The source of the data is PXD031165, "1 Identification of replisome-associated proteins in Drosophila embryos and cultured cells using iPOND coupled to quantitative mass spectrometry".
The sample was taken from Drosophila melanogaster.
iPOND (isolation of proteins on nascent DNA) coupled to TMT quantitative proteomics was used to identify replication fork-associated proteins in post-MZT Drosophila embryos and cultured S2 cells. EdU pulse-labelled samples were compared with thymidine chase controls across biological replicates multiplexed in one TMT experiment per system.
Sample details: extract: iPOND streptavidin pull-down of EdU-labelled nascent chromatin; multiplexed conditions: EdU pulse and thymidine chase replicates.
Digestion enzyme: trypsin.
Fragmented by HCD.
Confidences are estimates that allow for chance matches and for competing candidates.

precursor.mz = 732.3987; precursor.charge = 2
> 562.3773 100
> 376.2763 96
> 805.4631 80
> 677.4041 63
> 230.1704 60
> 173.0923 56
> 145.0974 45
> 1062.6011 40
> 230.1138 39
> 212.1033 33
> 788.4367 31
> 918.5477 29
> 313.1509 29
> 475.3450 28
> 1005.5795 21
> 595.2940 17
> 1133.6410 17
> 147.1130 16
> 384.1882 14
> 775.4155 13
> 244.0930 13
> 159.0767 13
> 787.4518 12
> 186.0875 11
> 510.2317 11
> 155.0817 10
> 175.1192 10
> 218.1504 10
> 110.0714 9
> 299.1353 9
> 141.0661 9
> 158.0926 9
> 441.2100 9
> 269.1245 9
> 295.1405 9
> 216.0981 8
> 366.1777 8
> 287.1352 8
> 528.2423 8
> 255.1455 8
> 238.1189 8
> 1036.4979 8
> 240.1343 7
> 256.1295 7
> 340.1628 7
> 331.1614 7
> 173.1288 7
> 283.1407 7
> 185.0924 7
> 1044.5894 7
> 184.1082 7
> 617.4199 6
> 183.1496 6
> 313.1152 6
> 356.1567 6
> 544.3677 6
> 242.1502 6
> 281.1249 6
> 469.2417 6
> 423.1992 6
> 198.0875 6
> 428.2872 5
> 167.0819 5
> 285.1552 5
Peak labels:
141.07 internal GT-H2O
145.10 a2
155.08 b2-H2O
159.08 internal GT
173.09 b2
198.09 internal AGS-H2O
212.10 b3-H2O
216.10 internal AGS
230.11 b3
230.17 whole tag
242.15 internal IQ
244.09 internal QD
287.14 internal GTAG
313.15 b4-H2O
331.16 b4
376.28 y1
384.19 b5-H2O
441.21 b6-H2O
475.35 y2
528.24 b7-H2O
544.37 y3-H2O
562.38 y3
677.40 y4
787.45 y5-H2O
788.44 y5-NH3
805.46 y5
918.55 y6
1005.58 y7
1044.59 y8-H2O
1062.60 y8
1133.64 y9
Shortlist:
- TAGTAGSIQDSVK[TMT6plex] - 99%
Precursor mass error: -0.1 ppm | Explained intensity: 77% | Bond coverage: 11 of 12 | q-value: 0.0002